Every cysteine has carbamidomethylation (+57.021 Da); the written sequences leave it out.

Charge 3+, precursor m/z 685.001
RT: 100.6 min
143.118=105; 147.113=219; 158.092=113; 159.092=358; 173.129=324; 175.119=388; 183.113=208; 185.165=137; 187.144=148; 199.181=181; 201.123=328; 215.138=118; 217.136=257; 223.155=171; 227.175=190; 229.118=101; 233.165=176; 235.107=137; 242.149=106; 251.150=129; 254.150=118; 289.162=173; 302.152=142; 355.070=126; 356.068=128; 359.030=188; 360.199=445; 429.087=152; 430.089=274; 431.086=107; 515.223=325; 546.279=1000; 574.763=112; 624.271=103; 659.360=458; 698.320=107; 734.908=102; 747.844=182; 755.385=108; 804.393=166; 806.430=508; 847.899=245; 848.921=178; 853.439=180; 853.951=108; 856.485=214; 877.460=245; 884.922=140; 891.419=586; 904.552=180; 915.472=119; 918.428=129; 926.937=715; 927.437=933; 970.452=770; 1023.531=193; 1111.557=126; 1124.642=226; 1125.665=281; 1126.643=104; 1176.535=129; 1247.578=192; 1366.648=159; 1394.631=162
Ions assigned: y1 = 175.119, y3 = 289.162, y4 = 360.199, y5 = 546.279, y6 = 659.360, y7 = 806.430, y8 = 877.460, y10 = 1111.557, y13++ = 747.844, y14++ = 804.393, y15++ = 847.899, y16++ = 891.419, y17++ = 926.937, y18++ = 970.452, b2 = 201.123, b11 = 1176.535, b13 = 1394.631, y1-NH3 = 158.092, y17-NH3++ = 918.428, b2-H2O = 183.113, b3-H2O = 254.150, a2 = 173.129, int. LT-CO = 187.144, int. LT = 215.138, int. SF = 235.107, immonium W = 159.092, y17++ iso1 = 927.437
Assignment: LSASSLTMESFAFLWAGGR and a sodium ion in place of a proton (+21.982 Da), position not fixed by the fragments
Confidence: 0.90
Organism: Homo sapiens
Measured neutral mass: 2051.981 Da

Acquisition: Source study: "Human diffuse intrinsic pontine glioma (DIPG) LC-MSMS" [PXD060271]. The sample analysed here came from Homo sapiens. Digest: trypsin. The fragmentation method was HCD, and the measurements were made on Q Exactive HF.